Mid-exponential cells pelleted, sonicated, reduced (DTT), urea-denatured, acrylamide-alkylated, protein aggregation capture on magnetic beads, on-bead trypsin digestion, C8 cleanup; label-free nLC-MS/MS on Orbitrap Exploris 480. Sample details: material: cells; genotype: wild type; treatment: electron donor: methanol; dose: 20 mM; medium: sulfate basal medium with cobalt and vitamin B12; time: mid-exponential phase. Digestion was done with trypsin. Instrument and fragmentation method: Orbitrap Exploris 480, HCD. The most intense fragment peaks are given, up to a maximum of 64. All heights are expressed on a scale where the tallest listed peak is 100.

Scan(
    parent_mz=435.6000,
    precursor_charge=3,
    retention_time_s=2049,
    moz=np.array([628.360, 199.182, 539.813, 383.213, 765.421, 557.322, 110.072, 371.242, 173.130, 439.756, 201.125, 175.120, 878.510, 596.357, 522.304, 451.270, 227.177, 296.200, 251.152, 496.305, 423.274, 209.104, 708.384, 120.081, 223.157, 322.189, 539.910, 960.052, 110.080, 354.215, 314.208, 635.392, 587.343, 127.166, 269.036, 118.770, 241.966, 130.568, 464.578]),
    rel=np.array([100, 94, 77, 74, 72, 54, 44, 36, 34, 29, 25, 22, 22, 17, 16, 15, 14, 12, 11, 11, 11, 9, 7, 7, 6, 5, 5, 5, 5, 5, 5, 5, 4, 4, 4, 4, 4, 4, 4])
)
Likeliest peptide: LISLLHAWPVR
ID confidence: 99%
PTMs: none; Theoretical neutral mass: 1303.7765 Da; Precursor mass error: +1.3 ppm; Explained intensity: 89%; Backbone bonds with an ion: 9 of 10; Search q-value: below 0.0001; Precursor neutral mass: 1303.778 Da
Fragment ions:
imm(H) 110.072
int. IS-CO 173.130
y1 175.120
a2 199.182
int. IS 201.125
int. HA 209.104
int. LH-CO 223.157
b2 227.177
int. LH 251.152
b3-H2O 296.200
b3 314.208
int. LHA 322.189
y3-NH3 354.215
y3 371.242
y6(2+) 383.213
y7(2+) 439.756
int. SLLH 451.270
y9(2+) 539.813
y4 557.322
y10(2+) 596.357
y5 628.360
y6 765.421
y7 878.510